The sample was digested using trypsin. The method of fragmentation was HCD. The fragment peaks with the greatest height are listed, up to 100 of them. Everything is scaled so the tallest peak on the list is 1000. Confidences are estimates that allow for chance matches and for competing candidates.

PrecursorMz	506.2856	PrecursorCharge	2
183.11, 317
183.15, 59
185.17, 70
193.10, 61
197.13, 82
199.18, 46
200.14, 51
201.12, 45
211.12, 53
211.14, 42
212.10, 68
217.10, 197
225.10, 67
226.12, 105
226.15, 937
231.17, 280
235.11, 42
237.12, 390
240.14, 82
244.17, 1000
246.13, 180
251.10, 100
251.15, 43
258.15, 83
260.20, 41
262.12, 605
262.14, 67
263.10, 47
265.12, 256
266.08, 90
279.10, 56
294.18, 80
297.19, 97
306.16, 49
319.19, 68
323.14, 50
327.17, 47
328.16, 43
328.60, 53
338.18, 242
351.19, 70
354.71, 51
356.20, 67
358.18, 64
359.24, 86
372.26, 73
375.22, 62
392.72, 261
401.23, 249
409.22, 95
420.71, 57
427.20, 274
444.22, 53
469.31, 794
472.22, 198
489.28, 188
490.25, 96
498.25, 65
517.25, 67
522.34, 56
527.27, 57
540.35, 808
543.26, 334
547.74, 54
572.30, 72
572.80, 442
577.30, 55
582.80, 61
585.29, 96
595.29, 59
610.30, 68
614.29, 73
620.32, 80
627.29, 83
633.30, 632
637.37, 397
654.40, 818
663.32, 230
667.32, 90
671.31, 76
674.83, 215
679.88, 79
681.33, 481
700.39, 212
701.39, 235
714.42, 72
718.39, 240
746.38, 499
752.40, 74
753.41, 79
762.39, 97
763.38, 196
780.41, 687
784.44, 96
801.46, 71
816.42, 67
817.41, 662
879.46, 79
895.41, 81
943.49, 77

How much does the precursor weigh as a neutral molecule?
First m/z − 1.00728, then × 2: 1010.557 Da.

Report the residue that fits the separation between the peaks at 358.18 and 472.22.
The peaks are 114.04 apart, matching asparagine (N) with residue mass 114.04.

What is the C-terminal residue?
That is lysine (K).

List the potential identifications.
1) [Gln->pyro-Glu]-QVFNAPKPK, 99%

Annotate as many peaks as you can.
mz,ion
244.17,y2
226.15,y2-H2O
654.40,y6
540.35,y5
469.31,y4
637.37,y6-NH3
543.26,b5
183.11,a2
392.72,y7-NH3^2
401.23,y7^2
472.22,b4
297.19,int. APK
784.44,y7-NH3
372.26,y3
801.46,y7
319.19,y6-NH3^2
358.18,b3
193.10,b2-H2O
444.22,a4

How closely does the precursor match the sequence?
By calculation the m/z is 506.2847, which means an error of +1.7 ppm.